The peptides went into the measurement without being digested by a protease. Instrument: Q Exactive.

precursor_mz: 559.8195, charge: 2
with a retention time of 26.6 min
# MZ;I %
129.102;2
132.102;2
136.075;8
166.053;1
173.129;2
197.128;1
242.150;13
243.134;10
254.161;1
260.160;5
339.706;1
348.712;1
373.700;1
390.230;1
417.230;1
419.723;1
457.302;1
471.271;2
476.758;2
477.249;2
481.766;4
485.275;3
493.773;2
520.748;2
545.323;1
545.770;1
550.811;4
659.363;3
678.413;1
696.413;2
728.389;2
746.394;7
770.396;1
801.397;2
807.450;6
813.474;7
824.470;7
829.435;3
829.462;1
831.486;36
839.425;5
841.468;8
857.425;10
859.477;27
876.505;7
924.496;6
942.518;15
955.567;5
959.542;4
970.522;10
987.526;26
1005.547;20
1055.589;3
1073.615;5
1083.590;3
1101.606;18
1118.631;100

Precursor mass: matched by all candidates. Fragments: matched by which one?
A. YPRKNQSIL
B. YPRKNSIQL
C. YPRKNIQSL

Answer: B
Looking at matched b and y ions, we get 6 for A, 8 for B and 6 for C.

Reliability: 99%
Fragment matches: y1 = 132.102, imm. Y = 136.075, y2-H2O = 242.150, y2-NH3 = 243.134, y2 = 260.160, b6^2+ = 373.700, b4 = 545.323, p-H2O^2+ = 550.811, b5 = 659.363, int PRKNSI = 696.413, b6-H2O = 728.389, b6 = 746.394, a7 = 831.486, b7-H2O = 841.468, b7 = 859.477, y8 = 955.567, p = 1118.631